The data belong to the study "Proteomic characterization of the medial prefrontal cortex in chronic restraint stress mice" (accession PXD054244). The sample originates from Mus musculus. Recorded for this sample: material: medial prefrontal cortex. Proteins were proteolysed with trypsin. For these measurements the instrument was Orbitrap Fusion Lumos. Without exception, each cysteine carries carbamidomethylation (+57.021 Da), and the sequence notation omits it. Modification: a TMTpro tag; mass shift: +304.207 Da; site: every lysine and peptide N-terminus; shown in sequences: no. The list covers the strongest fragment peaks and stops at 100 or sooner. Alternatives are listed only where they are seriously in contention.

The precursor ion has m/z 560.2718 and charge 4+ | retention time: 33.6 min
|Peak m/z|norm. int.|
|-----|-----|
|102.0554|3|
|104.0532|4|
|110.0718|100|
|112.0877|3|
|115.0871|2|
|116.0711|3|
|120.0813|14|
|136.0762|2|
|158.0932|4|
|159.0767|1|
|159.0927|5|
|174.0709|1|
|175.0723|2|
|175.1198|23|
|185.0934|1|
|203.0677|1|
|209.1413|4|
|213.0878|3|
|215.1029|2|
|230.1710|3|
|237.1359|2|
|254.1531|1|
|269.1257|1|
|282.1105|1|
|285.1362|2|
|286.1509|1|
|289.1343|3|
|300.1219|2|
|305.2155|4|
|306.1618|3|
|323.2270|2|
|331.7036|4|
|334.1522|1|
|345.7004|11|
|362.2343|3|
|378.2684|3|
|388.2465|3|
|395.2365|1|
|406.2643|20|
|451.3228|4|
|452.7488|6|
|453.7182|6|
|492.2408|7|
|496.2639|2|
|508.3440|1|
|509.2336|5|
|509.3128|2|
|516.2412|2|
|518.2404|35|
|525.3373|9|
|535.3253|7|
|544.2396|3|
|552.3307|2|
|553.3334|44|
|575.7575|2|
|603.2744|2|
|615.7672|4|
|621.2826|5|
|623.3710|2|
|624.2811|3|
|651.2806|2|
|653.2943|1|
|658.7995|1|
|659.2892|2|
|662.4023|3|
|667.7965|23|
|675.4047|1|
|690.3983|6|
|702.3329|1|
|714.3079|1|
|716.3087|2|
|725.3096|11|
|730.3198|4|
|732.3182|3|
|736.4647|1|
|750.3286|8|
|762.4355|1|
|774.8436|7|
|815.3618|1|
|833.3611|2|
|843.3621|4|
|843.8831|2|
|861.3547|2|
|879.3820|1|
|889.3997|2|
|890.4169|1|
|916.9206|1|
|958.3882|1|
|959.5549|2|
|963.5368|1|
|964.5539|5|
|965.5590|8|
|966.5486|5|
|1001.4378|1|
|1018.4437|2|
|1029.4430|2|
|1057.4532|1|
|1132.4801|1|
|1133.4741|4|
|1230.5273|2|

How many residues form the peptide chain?
It contains 15 residues.

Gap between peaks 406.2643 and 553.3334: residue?
Here the gap is 147.0691, a match for phenylalanine (F) with its residue mass of 147.0684.

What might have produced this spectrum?
TFHVDSPDEREEWMR [confident]

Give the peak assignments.
102.0554: imm E; 104.0532: imm M; 110.0718: imm H; 112.0877: imm R-NH3; 120.0813: imm F; 158.0932: y1-NH3; 159.0927: imm W; 175.0723: DS-CO internal; 175.1198: y1; 185.0934: SP internal; 203.0677: DS internal; 209.1413: HV-CO internal; 213.0878: PD internal; 215.1029: VD internal; 237.1359: HV internal; 282.1105: DSP-H2O internal; 285.1362: FH internal; 286.1509: ER internal; 289.1343: y2-NH3; 300.1219: DSP internal; 305.2155: cleaved tag; 306.1618: y2; 345.7004: b3 2+; 378.2684: a1; 395.2365: b4 2+; 406.2643: b1; 452.7488: b5 2+; 453.7182: y6 2+; 492.2408: y3; 496.2639: b6 2+; 509.2336: y7-H2O 2+; 518.2404: y7 2+; 525.3373: a2; 535.3253: b2-H2O; 544.2396: EREE internal; 553.3334: b2; 575.7575: y8 2+; 603.2744: y4-H2O; 615.7672: y9-NH3 2+; 621.2826: y4; 624.2811: y9 2+; 659.2892: y10-NH3 2+; 662.4023: a3; 667.7965: y10 2+; 690.3983: b3; 716.3087: y11-H2O 2+; 725.3096: y11 2+; 732.3182: y5-H2O; 750.3286: y5; 774.8436: y12 2+; 889.3997: y6-NH3; 1018.4437: y7-NH3; 1132.4801: y8-H2O; 1133.4741: y8-NH3; 1230.5273: y9-NH3

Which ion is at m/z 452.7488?
m/z: 452.7488 | Ion: b5 2+ | Description: the first 5 residues (TFHVD), charge 2+

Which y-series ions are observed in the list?
y1, y2, y3, y4, y5, y6, y7, y8, y9, y10, y11 and y12.

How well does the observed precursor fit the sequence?
The deviation from the calculated m/z of 560.2697 is +3.8 ppm.